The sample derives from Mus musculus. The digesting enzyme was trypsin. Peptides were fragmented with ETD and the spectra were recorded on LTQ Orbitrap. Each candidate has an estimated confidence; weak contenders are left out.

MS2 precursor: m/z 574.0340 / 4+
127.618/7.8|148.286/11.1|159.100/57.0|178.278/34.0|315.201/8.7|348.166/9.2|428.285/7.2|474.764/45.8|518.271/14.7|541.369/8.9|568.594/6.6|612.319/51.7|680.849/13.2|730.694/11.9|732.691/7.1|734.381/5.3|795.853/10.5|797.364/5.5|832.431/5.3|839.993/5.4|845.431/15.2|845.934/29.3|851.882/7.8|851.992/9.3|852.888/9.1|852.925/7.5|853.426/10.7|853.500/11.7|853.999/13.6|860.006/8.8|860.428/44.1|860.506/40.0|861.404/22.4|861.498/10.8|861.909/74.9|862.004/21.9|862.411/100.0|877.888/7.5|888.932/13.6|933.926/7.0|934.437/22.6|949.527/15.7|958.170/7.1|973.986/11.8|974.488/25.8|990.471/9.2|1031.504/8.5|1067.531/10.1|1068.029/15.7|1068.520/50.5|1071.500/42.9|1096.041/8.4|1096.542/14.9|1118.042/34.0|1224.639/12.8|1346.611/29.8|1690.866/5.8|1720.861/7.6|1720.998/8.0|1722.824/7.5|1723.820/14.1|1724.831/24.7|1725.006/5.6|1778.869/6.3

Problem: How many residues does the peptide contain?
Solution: 20 amino acid residues.

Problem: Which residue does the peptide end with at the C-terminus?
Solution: Arginine, i.e. R.

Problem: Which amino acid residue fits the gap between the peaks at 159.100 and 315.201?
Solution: The residue matching the gap of 156.101 is arginine (R), residue mass 156.101.

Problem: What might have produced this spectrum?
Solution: SGWAVDPFGHSSTM[Oxidation]PYLLRR
Assignment confidence: secure

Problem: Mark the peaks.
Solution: 159.100 z1 | 315.201 z2 | 348.166 c3 | 428.285 z3 | 474.764 z7++ | 518.271 c5 | 541.369 z4 | 612.319 z10++ | 680.849 z11++ | 730.694 z19+++ | 795.853 c15++ | 888.932 z15++ | 933.926 c17++ | 934.437 c9 | 949.527 z7+H | 973.986 z17++ | 974.488 z17++ isotope | 990.471 c18++ | 1068.520 c19++ | 1071.500 c10 | 1224.639 z10+H | 1346.611 c13